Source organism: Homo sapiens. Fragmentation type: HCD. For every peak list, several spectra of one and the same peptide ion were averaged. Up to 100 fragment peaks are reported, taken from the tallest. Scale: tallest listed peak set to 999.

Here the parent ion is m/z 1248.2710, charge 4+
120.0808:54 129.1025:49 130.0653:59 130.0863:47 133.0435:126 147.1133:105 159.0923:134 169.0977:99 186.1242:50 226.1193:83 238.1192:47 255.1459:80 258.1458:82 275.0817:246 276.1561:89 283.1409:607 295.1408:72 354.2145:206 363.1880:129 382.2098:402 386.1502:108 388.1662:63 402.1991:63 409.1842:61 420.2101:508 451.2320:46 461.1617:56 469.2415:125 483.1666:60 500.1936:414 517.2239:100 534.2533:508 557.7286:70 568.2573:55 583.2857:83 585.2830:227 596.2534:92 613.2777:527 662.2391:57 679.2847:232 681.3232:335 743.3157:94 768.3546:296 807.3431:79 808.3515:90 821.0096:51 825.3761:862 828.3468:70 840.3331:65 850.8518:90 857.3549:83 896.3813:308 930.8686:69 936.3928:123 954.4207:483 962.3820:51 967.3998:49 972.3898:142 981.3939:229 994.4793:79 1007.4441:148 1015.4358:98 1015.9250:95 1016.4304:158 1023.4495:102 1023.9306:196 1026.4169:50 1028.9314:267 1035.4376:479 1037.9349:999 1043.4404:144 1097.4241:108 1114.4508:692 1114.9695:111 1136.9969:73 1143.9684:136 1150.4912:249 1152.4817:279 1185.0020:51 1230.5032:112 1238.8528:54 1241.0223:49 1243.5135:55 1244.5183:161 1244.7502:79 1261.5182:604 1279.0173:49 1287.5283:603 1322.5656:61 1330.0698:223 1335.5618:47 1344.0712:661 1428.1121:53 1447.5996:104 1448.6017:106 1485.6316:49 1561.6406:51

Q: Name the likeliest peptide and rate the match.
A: TSC[Carbamidomethyl]SSRPC[Carbamidomethyl]VPPSC[Carbamidomethyl]HSC[Carbamidomethyl]TLPGAC[Carbamidomethyl]NIPANVSNC[Carbamidomethyl]NWFC[Carbamidomethyl]EGSFNGSEK (99%)

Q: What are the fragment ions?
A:
b18 2+	1037.9349
y8	825.3761
y10	1114.4508
b24 2+	1344.0712
internal PAN	283.1409
y11	1261.5182
b23 2+	1287.5283
internal PGAC[Carbamidomethyl]NI	613.2777
y4	420.2101
y5	534.2533
y9	954.4207
b9	1035.4376
internal PGAC[Carbamidomethyl]N	500.1936
internal PANV	382.2098
y6	681.3232
b24 3+	896.3813
y7	768.3546
y20 2+	1152.4817
b18-H2O 2+	1028.9314
b21 2+	1150.4912
internal C[Carbamidomethyl]N	275.0817
b6	679.2847
b17 2+	981.3939
a9	1007.4441
b17-H2O 2+	972.3898
y20-NH3 2+	1143.9684
Imm-W	159.0923
y3	363.1880
Imm-C(cam)	133.0435
internal PANVS	469.2415
b22 2+	1230.5032
b20 2+	1114.9695
y10-NH3	1097.4241
internal PGAC[Carbamidomethyl]	386.1502
y12 iso1	1448.6017
y1	147.1133
y12	1447.5996
b28 3+	1023.4495
y5-NH3	517.2239
internal PA	169.0977
y8-NH3	808.3515
b15 2+	850.8518
y2	276.1561
internal PGA	226.1193
internal PANVSN	583.2857
y2-H2O	258.1458
b14 2+	807.3431
y10 2+	557.7286
b16 2+	930.8686
y4-H2O	402.1991
internal C[Carbamidomethyl]NI	388.1662
internal C[Carbamidomethyl]NW	461.1617
y11-H2O	1243.5135
Imm-F	120.0808
b26 2+	1428.1121
y13	1561.6406
y1-H2O	129.1025
b23-NH3 2+	1279.0173
b24-NH3 2+	1335.5618
y1-NH3	130.0863